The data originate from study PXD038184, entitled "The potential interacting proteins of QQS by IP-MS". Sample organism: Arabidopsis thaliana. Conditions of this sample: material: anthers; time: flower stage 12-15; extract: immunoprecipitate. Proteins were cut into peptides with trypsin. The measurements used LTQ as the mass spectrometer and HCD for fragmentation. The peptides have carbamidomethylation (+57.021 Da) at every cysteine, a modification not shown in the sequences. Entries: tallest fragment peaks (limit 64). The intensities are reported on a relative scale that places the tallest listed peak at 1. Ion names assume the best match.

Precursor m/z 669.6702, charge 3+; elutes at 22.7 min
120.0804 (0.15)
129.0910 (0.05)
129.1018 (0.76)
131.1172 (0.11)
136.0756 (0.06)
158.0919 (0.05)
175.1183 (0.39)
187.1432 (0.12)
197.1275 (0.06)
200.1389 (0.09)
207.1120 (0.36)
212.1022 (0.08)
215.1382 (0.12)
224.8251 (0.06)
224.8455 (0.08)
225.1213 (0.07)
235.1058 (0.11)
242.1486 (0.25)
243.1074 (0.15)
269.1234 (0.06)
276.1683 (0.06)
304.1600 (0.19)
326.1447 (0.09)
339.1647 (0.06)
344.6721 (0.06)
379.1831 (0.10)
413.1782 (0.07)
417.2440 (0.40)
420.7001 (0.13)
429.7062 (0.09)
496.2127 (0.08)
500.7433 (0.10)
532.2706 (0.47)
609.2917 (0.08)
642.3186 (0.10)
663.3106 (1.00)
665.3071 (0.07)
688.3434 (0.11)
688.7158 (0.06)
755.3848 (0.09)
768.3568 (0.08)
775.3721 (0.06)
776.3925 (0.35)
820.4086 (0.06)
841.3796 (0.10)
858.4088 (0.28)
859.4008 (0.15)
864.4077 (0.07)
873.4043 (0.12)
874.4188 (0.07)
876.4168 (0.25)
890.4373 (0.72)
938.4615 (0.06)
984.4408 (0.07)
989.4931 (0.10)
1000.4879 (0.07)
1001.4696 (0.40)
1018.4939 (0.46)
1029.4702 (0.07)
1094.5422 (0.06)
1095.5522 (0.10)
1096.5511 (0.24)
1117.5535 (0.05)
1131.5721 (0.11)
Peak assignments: 175.1183 = y1 +R, 304.1600 = y2 +E, 417.2440 = y3 +I, 532.2706 = y4 +D, 663.3106 = y5 +M, 776.3925 = y6 +L, 890.4373 = y7 +N, 1018.4939 = y8 +Q, 1131.5721 = y9 +I, 235.1058 = b2 +SF, 688.3434 = b6, 344.6721 = b6^2, 775.3721 = b7 +S, 876.4168 = b8 +T, 989.4931 = b9 +I, 1117.5535 = b10 +Q, 158.0919 = y1-NH3, 873.4043 = y7-NH3, 1000.4879 = y8-H2O, 1001.4696 = y8-NH3, 500.7433 = y8-H2O^2, 379.1831 = b7-H2O^2, 858.4088 = b8-H2O, 429.7062 = b8-H2O^2, 207.1120 = a2, 187.1432 = TI-CO internal, 197.1275 = TI-H2O internal, 212.1022 = PN internal, 215.1382 = TI internal, 242.1486 = IQ internal, 243.1074 = QN internal, 276.1683 = FK internal, 326.1447 = PNN internal, 413.1782 = PNNS internal, 120.0804 = F immonium
Assignment: SFKPNNSTIQNLMDIER - secure
Modifications: none | Theoretical neutral mass: 2005.9891 Da | Precursor error: -0.2 ppm | Bonds covered: 12 of 16 | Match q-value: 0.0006 | Stretches of unproven order: S1-F2, K3-N6